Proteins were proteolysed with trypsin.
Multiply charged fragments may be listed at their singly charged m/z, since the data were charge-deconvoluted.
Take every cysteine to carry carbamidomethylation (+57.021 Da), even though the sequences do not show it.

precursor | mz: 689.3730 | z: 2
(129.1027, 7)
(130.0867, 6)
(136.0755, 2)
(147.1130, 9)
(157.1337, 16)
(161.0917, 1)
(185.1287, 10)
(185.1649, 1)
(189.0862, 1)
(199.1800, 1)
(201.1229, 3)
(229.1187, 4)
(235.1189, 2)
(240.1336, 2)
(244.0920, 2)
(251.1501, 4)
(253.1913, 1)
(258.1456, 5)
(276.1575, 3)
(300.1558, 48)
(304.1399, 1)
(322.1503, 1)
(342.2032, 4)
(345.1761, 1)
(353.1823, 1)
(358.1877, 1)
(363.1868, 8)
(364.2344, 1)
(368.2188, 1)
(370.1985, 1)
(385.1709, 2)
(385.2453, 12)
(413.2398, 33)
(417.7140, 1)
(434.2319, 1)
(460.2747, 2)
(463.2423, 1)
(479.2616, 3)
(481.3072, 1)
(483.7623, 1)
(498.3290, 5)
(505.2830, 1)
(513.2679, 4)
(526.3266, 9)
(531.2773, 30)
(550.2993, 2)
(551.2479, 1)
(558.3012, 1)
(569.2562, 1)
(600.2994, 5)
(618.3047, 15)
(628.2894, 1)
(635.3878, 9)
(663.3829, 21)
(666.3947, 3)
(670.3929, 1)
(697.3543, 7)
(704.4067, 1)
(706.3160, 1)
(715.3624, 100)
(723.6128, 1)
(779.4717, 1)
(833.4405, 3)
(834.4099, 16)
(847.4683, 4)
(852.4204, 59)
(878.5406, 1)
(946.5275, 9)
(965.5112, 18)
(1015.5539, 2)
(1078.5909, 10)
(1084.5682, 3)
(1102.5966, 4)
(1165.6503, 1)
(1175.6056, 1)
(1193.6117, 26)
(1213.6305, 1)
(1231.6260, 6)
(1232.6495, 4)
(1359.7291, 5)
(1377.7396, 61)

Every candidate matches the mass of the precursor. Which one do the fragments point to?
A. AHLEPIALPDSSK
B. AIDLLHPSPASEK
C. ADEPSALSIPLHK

Chosen: B (AIDLLHPSPASEK). Matching the b and y ions to the spectrum gives 2 for A, 21 for B and 3 for C.

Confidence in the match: 99%
Matched peaks: 715.36 y7; 1377.74 parent; 852.42 y8; 300.16 b3; 413.24 b4; 531.28 y5; 1193.61 y11; 663.38 b6; 965.51 y9; 157.13 a2; 834.41 y8-H2O; 618.30 y6; 385.25 a4; 185.13 b2; 1078.59 y10; 635.39 a6; 147.11 y1; 526.33 b5; 363.19 y3; 697.35 y7-H2O; 129.10 y1-H2O; 130.09 y1-NH3; 1231.63 b12; 498.33 a5; 258.15 y2-H2O; 600.30 y6-H2O; 251.15 int LH; 342.20 int IDL; 229.12 int ID; 1102.60 b11; 513.27 y5-H2O; 847.47 b8; 201.12 int ID-CO; 479.26 int DLLH; 276.16 y2; 1084.57 b11-H2O; 235.12 int HP; 385.17 int PASE; 1015.55 b10; 417.71 y8-H2O²⁺; 434.23 y4; 345.18 y3-H2O; 1175.61 y11-H2O; 353.18 int PSPA; 1213.63 b12-H2O; 322.15 int HPS; 304.14 int HPS-H2O; 364.23 int LLH; 569.26 int PSPASE; 358.19 y7²⁺